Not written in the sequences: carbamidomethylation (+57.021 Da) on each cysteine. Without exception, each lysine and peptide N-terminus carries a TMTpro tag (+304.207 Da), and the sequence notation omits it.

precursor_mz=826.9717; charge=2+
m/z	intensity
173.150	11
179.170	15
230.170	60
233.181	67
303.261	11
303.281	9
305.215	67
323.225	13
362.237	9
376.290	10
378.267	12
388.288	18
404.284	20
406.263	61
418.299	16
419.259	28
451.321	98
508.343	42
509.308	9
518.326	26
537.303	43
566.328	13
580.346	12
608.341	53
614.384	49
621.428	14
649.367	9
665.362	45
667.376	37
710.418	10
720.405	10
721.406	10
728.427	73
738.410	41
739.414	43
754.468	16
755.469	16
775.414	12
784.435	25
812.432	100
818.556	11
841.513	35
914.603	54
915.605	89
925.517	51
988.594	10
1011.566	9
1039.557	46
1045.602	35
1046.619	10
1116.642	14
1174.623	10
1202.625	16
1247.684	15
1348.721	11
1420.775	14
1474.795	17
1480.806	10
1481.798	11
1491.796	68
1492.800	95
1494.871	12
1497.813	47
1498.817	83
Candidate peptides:
  TMAGFINYK | very strong, 99%
Chemical formula: C64[13C]14H123N13[15N]4O19S
Mass error: +2.1 ppm
Share of listed intensity explained: 44%
From protein: Trafficking protein particle complex subunit 11 (TRAPPC11, Q7Z392)
Location: 269-277
Organism: Homo sapiens
Precursor neutral mass: 1651.929 Da
Residues the ladder does not order: none
Peak annotations: cleaved tag (305.215) | a1 (378.267) | b1 (406.263) | y1 (451.321) | a2 (509.308) | b2 (537.303) | a3 (580.346) | b3 (608.341) | y2 (614.384) | b4 (665.362) | y3-H2O (710.418) | y3 (728.427) | a5 (784.435) | b5 (812.432) | y4 (841.513) | b6 (925.517) | a7 (1011.566) | b7 (1039.557) | y6 (1045.602) | y7 (1116.642) | a8 (1174.623) | b8 (1202.625) | y8 (1247.684)

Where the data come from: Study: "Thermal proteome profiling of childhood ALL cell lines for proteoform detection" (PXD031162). The sample derives from Homo sapiens. The sample: material: cells; health: childhood B cell precursor acute lymphoblastic leukemia; extract: soluble protein after heat treatment; fraction: 56. Digestion: trypsin. Fragmentation by HCD; spectra measured on Q Exactive HF.